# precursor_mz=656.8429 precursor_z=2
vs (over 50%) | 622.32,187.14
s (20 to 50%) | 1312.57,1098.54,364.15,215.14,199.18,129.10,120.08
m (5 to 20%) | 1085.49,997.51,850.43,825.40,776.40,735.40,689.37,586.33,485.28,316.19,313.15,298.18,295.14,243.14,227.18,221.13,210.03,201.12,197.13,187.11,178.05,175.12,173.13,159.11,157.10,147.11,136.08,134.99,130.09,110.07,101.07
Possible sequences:
- TITFDIPSQYK | 0.99
Modified residues: none | Elemental formula: C61H93N13O19 | Precursor mass error: +0.1 ppm | Backbone bonds with an ion: 6 of 10 | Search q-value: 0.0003 | Source protein: Mitogen-activated protein kinase KSS1 (KSS1, P14681) | Residues: 4-14 | Organism: Saccharomyces cerevisiae | Order not shown by the fragments: T1-I2, P7-Y10
Marked peaks: Imm-Q 101.07; Imm-F 120.08; y1-H2O 129.10; y1-NH3 130.09; Imm-Y 136.08; y1 147.11; a2 187.14; b2-H2O 197.13; b2 215.14; int PSQ-H2O 295.14; b3-H2O 298.18; int PSQ 313.15; b3 316.19; int TFD 364.15; y5 622.32; y6 735.40; y7 850.43; y9 1098.54

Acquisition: The study's record names Chlamydomonas reinhardtii and Saccharomyces cerevisiae. Conditions of this sample: material: cell lysate; medium: full medium with 2% glucose; extract: GFP-Trap co-immunoprecipitation, on-bead tryptic digest. Enzyme: trypsin. The instrument was Q Exactive HF. Fragment peaks have been charge-reduced to 1+ wherever their charge could be determined.